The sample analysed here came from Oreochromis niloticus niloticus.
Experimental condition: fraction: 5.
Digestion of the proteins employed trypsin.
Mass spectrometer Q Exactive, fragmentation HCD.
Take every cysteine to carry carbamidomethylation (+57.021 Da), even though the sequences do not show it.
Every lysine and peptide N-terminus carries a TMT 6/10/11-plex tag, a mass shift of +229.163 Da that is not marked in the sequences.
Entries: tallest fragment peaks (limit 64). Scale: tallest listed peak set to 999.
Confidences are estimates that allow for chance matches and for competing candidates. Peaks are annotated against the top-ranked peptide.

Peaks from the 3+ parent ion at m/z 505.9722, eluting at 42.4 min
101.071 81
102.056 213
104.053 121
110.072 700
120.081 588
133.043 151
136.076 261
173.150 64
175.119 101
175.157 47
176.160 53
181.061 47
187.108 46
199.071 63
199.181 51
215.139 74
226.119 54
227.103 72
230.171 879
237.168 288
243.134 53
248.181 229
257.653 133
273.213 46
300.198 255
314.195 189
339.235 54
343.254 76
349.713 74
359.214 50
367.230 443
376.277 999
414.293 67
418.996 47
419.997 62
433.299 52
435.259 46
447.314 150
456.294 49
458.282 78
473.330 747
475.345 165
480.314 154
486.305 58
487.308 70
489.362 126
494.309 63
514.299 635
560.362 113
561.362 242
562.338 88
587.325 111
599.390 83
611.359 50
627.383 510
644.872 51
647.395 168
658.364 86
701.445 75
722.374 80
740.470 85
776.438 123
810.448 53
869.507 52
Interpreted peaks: 102.056 is immonium E; 110.072 is immonium H; 120.081 is immonium F; 215.139 is internal IE-28; 230.171 is cleaved tag; 237.168 is y2^2; 243.134 is internal IE; 257.653 is b2^2; 314.195 is b3^2; 339.235 is a1; 367.230 is b1; 376.277 is y1; 435.259 is b5^2; 473.330 is y2; 486.305 is a2; 514.299 is b2; 560.362 is y3; 599.390 is a3; 627.383 is b3; 647.395 is y4; 740.470 is b4; 776.438 is y5; 869.507 is b5
Proposed peptide: HFLIESSPK
Estimated confidence: 99%
Modified residues: only the fixed ones | Error: +5.6 ppm | Share of listed intensity explained: 65% | Cleavages seen: 8 of 8 | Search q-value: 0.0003 | Source protein: Tensin 1 (TNS1, A0A669C3H1) | Precursor neutral mass: 1514.895 Da | Residues the ladder does not order: none